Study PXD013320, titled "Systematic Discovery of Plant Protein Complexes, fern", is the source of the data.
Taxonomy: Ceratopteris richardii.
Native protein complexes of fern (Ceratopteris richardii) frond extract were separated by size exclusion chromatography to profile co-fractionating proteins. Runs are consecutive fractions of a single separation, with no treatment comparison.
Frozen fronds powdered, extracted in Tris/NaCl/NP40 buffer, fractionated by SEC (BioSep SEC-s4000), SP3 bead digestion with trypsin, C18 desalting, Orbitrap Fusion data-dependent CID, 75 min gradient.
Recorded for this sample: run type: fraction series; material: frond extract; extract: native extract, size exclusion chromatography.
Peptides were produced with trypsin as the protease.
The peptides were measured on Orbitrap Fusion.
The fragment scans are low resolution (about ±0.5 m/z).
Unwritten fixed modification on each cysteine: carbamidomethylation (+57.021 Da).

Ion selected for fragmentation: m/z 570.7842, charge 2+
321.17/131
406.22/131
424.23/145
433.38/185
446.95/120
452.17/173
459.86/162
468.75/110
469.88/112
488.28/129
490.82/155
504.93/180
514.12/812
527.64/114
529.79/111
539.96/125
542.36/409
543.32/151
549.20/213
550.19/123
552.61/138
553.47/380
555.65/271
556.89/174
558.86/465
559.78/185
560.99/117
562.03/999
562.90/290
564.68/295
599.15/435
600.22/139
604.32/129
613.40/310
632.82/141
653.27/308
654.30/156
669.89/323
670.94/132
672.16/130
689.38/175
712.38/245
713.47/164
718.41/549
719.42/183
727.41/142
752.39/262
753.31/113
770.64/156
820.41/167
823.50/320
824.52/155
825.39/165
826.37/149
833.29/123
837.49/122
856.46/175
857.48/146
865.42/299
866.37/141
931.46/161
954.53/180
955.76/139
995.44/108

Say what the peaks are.
- 321.17: y3 +SSK
- 452.17: y4 +M
- 599.15: y5 +F
- 712.38: y6 +L
- 825.39: y7 +L
- 954.53: y8 +E
- 689.38: b6
- 820.41: b7 +M
- 542.36: b5 or y9^2+
- 562.03: precursor-H2O^2+
- 600.22: y5 isotope

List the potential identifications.
1) GEELLFMSSK [99%]